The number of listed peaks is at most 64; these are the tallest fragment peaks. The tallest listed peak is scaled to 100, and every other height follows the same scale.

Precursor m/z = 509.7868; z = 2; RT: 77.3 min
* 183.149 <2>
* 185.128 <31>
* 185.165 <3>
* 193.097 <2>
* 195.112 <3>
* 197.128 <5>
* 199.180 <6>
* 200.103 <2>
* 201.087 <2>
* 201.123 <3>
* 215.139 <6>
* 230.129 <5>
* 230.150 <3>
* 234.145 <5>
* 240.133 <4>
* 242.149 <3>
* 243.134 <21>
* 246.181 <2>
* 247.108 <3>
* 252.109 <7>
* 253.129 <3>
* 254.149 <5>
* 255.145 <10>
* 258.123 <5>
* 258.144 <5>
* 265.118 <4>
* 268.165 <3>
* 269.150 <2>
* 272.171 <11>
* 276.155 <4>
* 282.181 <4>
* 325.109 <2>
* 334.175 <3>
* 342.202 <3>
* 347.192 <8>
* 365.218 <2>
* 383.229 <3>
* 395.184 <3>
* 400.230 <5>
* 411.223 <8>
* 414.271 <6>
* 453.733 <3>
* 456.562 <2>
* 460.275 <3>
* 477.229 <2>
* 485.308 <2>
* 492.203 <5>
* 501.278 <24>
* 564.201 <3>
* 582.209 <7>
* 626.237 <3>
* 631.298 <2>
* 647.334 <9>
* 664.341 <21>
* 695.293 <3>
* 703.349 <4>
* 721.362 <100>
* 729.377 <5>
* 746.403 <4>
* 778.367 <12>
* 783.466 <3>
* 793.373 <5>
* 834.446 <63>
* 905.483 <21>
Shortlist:
* LALGYTQPR [99%]
Error: -1.7 ppm
Matched intensity: 58%
Bond coverage: 7 of 8
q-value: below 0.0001
Protein's organism: Chlorobaculum tepidum
Precursor neutral mass: 1017.559 Da
Assigned peaks:
185.128: b_2
242.149: int ALG
247.108: int YT-H2O
255.145: y_2-NH3
265.118: int YT
272.171: y_2
334.175: int LGY
400.230: y_3
501.278: y_4
664.341: y_5
703.349: y_6-H2O
721.362: y_6
834.446: y_7
905.483: y_8

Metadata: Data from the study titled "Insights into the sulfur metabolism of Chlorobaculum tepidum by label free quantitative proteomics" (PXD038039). Sample from Chlorobaculum tepidum TLS. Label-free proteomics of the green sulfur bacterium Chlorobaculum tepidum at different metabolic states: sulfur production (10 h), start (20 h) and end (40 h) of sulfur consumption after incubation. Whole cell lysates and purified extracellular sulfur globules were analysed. Sample conditions: material: whole cell lysate; time: 20 hours post incubation. The proteins underwent trypsin digestion. Fragmentation by HCD.